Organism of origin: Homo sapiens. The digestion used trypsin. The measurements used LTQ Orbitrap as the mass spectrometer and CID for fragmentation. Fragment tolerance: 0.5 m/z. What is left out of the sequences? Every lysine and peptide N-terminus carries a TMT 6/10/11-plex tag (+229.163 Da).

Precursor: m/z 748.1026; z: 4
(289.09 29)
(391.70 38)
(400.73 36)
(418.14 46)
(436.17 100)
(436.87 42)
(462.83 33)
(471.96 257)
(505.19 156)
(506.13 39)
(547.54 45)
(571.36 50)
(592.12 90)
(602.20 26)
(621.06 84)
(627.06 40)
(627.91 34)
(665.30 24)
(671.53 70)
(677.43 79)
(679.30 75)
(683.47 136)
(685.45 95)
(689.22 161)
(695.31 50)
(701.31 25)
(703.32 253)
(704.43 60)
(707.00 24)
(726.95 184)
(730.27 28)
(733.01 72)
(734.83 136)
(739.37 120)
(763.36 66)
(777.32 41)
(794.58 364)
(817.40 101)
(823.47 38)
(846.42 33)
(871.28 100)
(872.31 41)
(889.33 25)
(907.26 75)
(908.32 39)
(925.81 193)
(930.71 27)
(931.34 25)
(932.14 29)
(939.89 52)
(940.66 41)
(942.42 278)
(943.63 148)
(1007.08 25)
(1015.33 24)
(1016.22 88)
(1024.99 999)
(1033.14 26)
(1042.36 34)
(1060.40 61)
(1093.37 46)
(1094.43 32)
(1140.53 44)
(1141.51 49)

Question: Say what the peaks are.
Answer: 289.09 -> y2, 418.14 -> y3, 436.17 -> b6²⁺, 471.96 -> b7²⁺, 505.19 -> y4, 506.13 -> y4 M+1, 592.12 -> y5, 602.20 -> b3, 679.30 -> y6, 683.47 -> b12²⁺, 703.32 -> b4, 704.43 -> b4 M+1, 726.95 -> y14²⁺, 794.58 -> y7, 817.40 -> b16-H2O²⁺, 871.28 -> b6, 872.31 -> b6 M+1, 889.33 -> y8-H2O, 907.26 -> y8, 908.32 -> y8 M+1, 925.81 -> y19²⁺, 942.42 -> b7, 1093.37 -> y9, 1094.43 -> y9 M+1, 1140.53 -> b9

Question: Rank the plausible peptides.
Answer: NEETPAAPTPAGATGGSSAWLDSSSENR
Reliability: confident

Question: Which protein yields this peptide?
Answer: Mitochondrial antiviral-signaling protein (MAVS, Q7Z434), residues 385 to 412.